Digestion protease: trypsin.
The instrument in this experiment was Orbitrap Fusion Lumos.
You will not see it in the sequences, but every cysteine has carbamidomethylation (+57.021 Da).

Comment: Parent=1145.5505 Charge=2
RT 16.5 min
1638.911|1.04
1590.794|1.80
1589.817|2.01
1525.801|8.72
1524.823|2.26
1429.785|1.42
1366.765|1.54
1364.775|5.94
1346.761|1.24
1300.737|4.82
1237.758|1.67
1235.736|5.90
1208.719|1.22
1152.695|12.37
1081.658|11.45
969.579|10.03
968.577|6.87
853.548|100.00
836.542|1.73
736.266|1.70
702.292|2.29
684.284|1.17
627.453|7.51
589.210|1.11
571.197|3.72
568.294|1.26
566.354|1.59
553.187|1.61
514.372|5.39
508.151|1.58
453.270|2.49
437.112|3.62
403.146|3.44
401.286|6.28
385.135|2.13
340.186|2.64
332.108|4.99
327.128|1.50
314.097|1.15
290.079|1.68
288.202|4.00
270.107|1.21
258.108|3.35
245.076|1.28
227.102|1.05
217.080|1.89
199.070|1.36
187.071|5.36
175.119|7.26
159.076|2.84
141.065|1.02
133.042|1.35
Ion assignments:
175.119 → y1
288.202 → y2
401.286 → y3
514.372 → y4
627.453 → y5
853.548 → y7
968.577 → y8
1081.658 → y9
1152.695 → y10
187.071 → b2
258.108 → b3
589.210 → b6
702.292 → b7
1235.736 → y11-CH4SO
1364.775 → y12-CH4SO
327.128 → b4-H2O
571.197 → b6-H2O
684.284 → b7-H2O
159.076 → a2
199.070 → SE-H2O internal
217.080 → SE internal
227.102 → PE internal
245.076 → ED internal
290.079 → CE internal
314.097 → SED-H2O internal
332.108 → SED internal
340.186 → PEL internal
403.146 → ASED internal
437.112 → CEM(ox) internal
453.270 → PELL internal
508.151 → CEM(ox)A internal
566.354 → PELLL internal
133.042 → imm. C(cam)
Candidate: GEASEDLCEM(ox)ALDPELLLLR
How sure: almost certain, 99%
Close rivals: none close
Precursor mass error: -0.2 ppm
Matched intensity: 82%
Cleavages seen: 13 of 19
Order not shown by the fragments: G1-E2, S4-D6, C8-M10, P14-E15